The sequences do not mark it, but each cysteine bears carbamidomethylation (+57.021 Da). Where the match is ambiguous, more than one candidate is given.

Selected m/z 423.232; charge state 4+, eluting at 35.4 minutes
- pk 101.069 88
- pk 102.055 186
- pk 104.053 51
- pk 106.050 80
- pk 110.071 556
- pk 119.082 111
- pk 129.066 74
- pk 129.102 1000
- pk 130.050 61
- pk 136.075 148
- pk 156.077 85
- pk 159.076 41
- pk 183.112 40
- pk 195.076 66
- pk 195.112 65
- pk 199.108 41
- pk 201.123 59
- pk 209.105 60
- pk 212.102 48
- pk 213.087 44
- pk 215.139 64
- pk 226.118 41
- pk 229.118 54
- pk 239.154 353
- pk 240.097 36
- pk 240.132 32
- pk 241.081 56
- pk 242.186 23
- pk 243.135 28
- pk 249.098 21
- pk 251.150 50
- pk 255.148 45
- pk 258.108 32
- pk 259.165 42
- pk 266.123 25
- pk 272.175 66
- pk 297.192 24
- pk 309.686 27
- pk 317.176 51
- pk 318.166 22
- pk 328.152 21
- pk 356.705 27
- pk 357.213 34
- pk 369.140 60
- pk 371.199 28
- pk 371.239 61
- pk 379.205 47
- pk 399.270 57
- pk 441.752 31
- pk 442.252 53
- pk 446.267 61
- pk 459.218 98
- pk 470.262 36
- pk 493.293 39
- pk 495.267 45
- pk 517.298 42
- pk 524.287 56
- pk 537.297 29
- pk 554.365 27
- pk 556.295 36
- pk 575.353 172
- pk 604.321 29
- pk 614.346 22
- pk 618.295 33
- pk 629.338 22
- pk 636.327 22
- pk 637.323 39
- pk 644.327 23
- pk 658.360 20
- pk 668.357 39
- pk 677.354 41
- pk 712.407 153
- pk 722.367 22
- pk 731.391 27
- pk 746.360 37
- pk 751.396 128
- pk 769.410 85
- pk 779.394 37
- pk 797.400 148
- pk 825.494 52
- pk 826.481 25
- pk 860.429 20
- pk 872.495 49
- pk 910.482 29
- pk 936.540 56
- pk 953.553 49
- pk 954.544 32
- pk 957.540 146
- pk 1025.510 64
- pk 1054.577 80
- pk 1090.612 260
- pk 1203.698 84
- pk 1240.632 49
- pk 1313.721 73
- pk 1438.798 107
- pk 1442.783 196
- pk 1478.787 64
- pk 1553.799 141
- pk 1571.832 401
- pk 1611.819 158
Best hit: TQEQLHQLHSRLIS (very high, 99%)
Chemical formula: C72H120N24O23
Protein: Dynactin subunit 1 (Dctn1, O08788)
Residues: 1268-1281
Protein's organism: Mus musculus
Measured neutral mass: 1688.899 Da
Peaks accounted for: 106.05 [y1+], 575.35 [y5+], 712.41 [y6+], 356.71 [y6++], 825.49 [y7+], 953.55 [y8+], 1090.61 [y9+], 1203.70 [y10+], 201.12 [y2-H2O+], 537.30 [y9-NH3++], 1442.78 [y12-H2O+], 1571.83 [y13-NH3+], 212.10 [b2-H2O+], 213.09 [b2-NH3+], 102.06 [imm E], 110.07 [imm H]

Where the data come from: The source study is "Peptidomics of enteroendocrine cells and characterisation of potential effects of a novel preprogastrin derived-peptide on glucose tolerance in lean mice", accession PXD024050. The sample was obtained from Mus musculus. The samples were not digested with a protease. The spectra were recorded on Q Exactive.